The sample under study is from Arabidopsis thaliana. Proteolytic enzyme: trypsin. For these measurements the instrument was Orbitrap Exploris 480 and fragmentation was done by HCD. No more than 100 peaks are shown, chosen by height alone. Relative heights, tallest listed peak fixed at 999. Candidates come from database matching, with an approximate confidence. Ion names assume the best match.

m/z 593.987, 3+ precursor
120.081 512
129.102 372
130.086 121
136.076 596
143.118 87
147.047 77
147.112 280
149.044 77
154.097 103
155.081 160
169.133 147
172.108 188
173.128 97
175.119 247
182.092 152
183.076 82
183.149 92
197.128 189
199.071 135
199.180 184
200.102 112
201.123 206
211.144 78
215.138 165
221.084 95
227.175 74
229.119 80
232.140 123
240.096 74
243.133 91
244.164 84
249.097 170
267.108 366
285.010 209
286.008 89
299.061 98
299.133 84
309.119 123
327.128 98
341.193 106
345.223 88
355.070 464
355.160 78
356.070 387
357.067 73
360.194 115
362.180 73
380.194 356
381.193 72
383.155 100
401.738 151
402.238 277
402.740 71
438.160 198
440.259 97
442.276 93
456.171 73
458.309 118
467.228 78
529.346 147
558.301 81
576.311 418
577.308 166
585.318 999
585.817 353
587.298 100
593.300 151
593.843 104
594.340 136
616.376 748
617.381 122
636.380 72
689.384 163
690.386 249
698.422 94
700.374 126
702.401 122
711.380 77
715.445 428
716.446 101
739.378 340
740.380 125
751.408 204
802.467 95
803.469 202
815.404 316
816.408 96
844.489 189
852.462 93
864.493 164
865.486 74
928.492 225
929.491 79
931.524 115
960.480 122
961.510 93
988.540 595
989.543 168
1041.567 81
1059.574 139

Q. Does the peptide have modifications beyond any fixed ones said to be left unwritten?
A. Yes, the peptide bears oxidation on M11.

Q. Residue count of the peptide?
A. Residue count: 15.

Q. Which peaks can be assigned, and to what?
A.
mz,ion
147.112,y1
341.193,y3
440.259,y4
587.298,y5
700.374,y6
815.404,y7
928.492,y8
1041.567,y9
267.108,b2
380.194,b3
576.311,b5
739.378,b6
852.462,b7
129.102,y1-H2O
130.086,y1-NH3
636.380,y6-CH4SO
751.408,y7-CH4SO
864.493,y8-CH4SO
249.097,b2-H2O
362.180,b3-H2O
558.301,b5-H2O
711.380,b12-H2O++
360.194,internal LM(ox)V
136.076,immonium Y
740.380,b6 isotope
816.408,y7 isotope
929.491,y8 isotope

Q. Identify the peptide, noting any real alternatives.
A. {"EHLPVYIIDLM(ox)VGHK": 0.99}

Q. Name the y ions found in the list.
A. y1, y3, y4, y5, y6, y7, y8 and y9.